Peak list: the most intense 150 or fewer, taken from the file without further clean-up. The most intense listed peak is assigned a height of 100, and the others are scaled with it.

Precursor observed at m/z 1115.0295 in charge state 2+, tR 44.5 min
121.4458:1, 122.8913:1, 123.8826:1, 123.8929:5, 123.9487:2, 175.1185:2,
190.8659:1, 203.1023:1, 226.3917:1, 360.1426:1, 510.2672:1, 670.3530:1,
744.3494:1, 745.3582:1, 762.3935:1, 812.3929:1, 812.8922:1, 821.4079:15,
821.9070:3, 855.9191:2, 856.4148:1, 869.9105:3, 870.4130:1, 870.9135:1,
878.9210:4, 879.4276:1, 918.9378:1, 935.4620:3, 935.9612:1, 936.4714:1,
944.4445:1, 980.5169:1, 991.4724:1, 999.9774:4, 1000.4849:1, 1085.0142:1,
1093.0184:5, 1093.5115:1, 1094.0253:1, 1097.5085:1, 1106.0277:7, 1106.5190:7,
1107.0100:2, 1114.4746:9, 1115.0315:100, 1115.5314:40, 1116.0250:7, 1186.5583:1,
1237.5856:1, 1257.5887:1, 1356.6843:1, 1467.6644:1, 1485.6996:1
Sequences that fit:
#1 TEELN[Deamidated]REVAGHTEQLQMSR (confident, 99%)
Modified residues: deamidation on N5; Cleavages seen: 11 of 18; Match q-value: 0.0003; From protein: Keratin, type I cytoskeletal 19 (KRT19, P08727)
Annotation: 175.1185: y(1) | 762.3935: y(6) | 1186.5583: y(10) | 1257.5887: y(11) | 1485.6996: y(13) | 821.4079: y(14)(2+) | 878.9210: y(15)(2+) | 935.4620: y(16)(2+) | 999.9774: y(17)(2+) | 360.1426: b(3) | 744.3494: b(6) | 1237.5856: b(11) | 1467.6644: b(13) | 918.9378: b(16)(2+) | 812.3929: y(14)-H2O(2+) | 812.8922: y(14)-NH3(2+) | 869.9105: y(15)-H2O(2+) | 991.4724: y(17)-NH3(2+) | 203.1023: a(2) | 1106.0277: precursor-H2O(2+) | 1115.0315: precursor(2+) | 745.3582: b(6) iso1 | 821.9070: y(14)(2+) iso1 | 870.4130: y(15)-H2O(2+) iso1 | 870.9135: y(15)-H2O(2+) iso2 | 879.4276: y(15)(2+) iso1 | 935.9612: y(16)(2+) iso1 | 1000.4849: y(17)(2+) iso1 | 1115.5314: precursor(2+) iso1 | 1116.0250: precursor(2+) iso2

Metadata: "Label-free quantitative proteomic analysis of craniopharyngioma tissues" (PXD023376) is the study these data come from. Sample from Homo sapiens. The sample: material: tumor tissue; clinical group: papillary craniopharyngioma. The peptides come from proteins digested with trypsin. Instrument and fragmentation method: Q Exactive Plus, HCD.